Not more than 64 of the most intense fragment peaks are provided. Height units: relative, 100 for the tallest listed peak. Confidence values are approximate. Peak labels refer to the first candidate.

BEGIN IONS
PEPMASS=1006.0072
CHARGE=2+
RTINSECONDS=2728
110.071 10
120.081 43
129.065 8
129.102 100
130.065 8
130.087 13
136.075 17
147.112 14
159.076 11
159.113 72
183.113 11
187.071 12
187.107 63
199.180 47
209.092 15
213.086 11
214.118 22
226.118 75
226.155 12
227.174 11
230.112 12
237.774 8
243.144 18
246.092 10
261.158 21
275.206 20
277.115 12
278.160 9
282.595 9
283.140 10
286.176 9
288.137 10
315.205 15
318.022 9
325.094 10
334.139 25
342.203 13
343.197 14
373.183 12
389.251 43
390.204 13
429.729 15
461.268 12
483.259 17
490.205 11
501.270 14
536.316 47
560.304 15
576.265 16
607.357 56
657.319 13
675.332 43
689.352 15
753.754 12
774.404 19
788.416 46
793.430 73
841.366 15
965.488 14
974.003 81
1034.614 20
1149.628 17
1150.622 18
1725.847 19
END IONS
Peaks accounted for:
y1 +K	147.112
y2 +K	275.206
y3 +N	389.251
y4 +F	536.316
y5 +A	607.357
y6 +W	793.430
y8 +KI	1034.614
y9 +D	1149.628
y13	1725.847
b2 +SV	187.107
b3 +V	286.176
y1-H2O	129.102
y1-NH3	130.087
b5-CH4SO	483.259
a2	159.113
p-CH4SO^2+	974.003
Imm-F	120.081
y9 M+1	1150.622
Proposed peptide: SVVNM[+15.9949]EWDKIWAFNKK, confident, 99%
Modified residues: oxidation on M5 | Formula: C93H139N23O25S | Bond coverage: 10 of 15 | Protein match: Bifunctional glutamate/proline--tRNA ligase (EPRS1, P07814) | Residues: 483-498 | Species: Homo sapiens

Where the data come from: The material is from Homo sapiens. Digestion: trypsin. Fragmentation: HCD.